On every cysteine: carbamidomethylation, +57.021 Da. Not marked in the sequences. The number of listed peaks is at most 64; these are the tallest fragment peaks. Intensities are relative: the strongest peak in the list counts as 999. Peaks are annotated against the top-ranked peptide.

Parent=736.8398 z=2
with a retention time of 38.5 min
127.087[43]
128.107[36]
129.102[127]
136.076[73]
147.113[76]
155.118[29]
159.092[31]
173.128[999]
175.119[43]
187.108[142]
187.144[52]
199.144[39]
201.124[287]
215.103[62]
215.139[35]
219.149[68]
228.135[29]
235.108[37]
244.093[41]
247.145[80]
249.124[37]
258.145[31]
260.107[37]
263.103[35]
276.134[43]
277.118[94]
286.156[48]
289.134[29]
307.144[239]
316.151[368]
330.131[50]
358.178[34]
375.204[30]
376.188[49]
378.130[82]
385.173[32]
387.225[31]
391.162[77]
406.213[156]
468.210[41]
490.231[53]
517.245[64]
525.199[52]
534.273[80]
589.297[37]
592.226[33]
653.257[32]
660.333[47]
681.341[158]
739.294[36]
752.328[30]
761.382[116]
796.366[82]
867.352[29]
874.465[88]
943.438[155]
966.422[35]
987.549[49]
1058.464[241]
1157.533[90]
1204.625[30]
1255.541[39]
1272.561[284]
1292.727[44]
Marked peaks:
y1	147.113
y2	307.144
y3	406.213
y4	534.273
y5	681.341
y6	796.366
y7	943.438
y8	1058.464
y9	1157.533
y10	1272.561
b2	201.124
b3	316.151
y1-H2O	129.102
y2-H2O	289.134
y4-NH3	517.245
y10-NH3	1255.541
a2	173.128
internal-VD-CO	187.108
internal-VD	215.103
internal-QV	228.135
internal-DF-CO	235.108
internal-VC	260.107
internal-DF	263.103
internal-FQ	276.134
internal-DVD	330.131
internal-FQV	375.204
internal-DFD	378.130
internal-DFQ	391.162
internal-DFQV	490.231
internal-DFDF	525.199
Call: TVDVDFDFQVCK (99%)
Modifications: only the fixed ones
Chemical formula: C65H97N15O22S
Share of listed intensity explained: 73%
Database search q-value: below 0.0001
Protein's organism: Flavobacterium johnsoniae
Observed mass: 1471.665 Da
Order not fixed by the main ion series: T1-V2

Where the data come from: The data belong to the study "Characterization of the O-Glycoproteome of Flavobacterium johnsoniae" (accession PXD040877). Taxonomy: Flavobacterium johnsoniae UW101. Recorded for this sample: strain: UW101; extract: SDS-PAGE gel bands, trypsin digest. Proteolysis: trypsin. Mass spectrometer used: Orbitrap Fusion Lumos.